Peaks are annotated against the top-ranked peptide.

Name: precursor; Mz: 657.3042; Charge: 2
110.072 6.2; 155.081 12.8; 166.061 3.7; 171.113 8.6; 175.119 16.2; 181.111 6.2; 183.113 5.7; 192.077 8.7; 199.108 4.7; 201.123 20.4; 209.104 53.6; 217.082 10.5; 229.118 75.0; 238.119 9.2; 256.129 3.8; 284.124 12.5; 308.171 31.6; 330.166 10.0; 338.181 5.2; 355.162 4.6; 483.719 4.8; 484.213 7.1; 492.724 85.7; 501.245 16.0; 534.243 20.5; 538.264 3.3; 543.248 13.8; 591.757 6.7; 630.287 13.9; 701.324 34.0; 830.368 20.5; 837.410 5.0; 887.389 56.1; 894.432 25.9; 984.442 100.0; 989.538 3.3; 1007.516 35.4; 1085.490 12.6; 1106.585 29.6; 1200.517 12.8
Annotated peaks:
y1: 175.119
y2: 338.181
y3: 501.245
y4: 630.287
y5: 701.324
y6: 830.368
y7: 887.389
y8: 984.442
y8++: 492.724
y9: 1085.490
y9++: 543.248
y10: 1200.517
b2: 229.118
b3: 330.166
y8-H2O++: 483.719
y9-H2O++: 534.243
y10-H2O++: 591.757
a2: 201.123
int PG: 155.081
int TP-CO: 171.113
int TP: 199.108
int DT: 217.082
int TPG-H2O: 238.119
int TPG: 256.129
int PGE: 284.124
int PGEA: 355.162
Best hit: IDTPGEAEYYR
Probability correct: 0.99
Share of listed intensity explained: 72%
Bond coverage: 10 of 10
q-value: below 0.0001
Protein: Aconitate hydratase A (acnA, Q0RP21)
Location: 904-914
Neutral mass: 1312.594 Da
Likely interfering peptide: AHVLGAVEEYAR (2+), giving b2 209.104, b3 308.171, y4 538.264, y7 837.410, y8 894.432, y9 1007.516, y10 1106.585

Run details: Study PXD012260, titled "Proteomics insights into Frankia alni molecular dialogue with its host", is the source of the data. Sample organism: Frankia alni ACN14a. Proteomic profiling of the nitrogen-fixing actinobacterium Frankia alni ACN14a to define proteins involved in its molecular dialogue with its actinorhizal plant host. The proteins had been digested by trypsin. Mass spectrometer: Q Exactive.